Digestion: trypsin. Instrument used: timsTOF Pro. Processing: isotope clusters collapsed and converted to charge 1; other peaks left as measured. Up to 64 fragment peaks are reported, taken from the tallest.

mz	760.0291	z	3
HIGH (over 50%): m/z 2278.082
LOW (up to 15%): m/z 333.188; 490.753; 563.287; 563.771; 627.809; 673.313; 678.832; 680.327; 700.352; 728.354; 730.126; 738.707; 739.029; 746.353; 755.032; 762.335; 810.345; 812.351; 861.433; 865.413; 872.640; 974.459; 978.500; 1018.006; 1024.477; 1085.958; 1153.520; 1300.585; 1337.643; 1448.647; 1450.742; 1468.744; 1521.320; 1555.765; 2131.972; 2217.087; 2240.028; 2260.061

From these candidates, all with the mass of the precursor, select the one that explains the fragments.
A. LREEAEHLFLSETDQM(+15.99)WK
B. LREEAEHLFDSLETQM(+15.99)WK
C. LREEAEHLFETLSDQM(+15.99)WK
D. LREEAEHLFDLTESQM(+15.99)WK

The answer is C. Counting the matched b and y ions gives 9 for A, 8 for B, 13 for C and 8 for D.

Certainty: 99%
Peak identities:
333.188	y2+
563.287	b9++
627.809	b10++
728.354	b6+
810.345	y6+
865.413	b7+
978.500	b8+
1024.477	y8+
1153.520	y9+
1300.585	y10+
1337.643	b11-H2O+
1450.742	b12-H2O+
1468.744	b12+
1555.765	b13+
2131.972	b17+
2278.082	precursor+